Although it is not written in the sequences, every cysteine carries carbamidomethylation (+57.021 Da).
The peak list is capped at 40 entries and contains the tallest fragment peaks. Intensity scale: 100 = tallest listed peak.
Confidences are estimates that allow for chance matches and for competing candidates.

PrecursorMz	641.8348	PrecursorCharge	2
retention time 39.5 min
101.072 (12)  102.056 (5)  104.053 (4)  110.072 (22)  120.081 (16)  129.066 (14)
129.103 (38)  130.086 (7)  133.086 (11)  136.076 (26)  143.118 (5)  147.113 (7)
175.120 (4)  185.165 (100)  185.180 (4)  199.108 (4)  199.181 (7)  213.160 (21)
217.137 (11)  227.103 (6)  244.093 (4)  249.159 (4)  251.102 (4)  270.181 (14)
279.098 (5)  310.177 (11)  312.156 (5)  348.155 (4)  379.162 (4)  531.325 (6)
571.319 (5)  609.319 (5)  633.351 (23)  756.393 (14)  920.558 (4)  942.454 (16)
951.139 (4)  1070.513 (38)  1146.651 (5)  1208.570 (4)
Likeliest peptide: VIGAGEFGE[Methyl]VYK, probable
Modified residues: methylation on E9 | Precursor error: -4.3 ppm | Backbone bonds with an ion: 7 of 11
Peak identities: y1 at 147.113; y2 at 310.177; y5 at 609.319; y6 at 756.393; y8 at 942.454; y10 at 1070.513; b2 at 213.160; b3 at 270.181; y1-H2O at 129.103; y1-NH3 at 130.086; a2 at 185.165; GA-CO internal at 101.072; GA internal at 129.066; FGE[Methyl] internal at 348.155; imm. E at 102.056; imm. F at 120.081; imm. Y at 136.076

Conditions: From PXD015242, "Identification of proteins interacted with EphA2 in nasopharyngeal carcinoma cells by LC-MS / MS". The sample was prepared from Homo sapiens. Conditions of this sample: strain: 5-8F nasopharyngeal carcinoma cell line; material: cell lysate; health: nasopharyngeal carcinoma; extract: anti-EphA2 co-immunoprecipitate, SDS-PAGE in-gel tryptic digest. The peptides come from proteins digested with trypsin. The mass spectrometer used was Q Exactive, with HCD as the fragmentation method.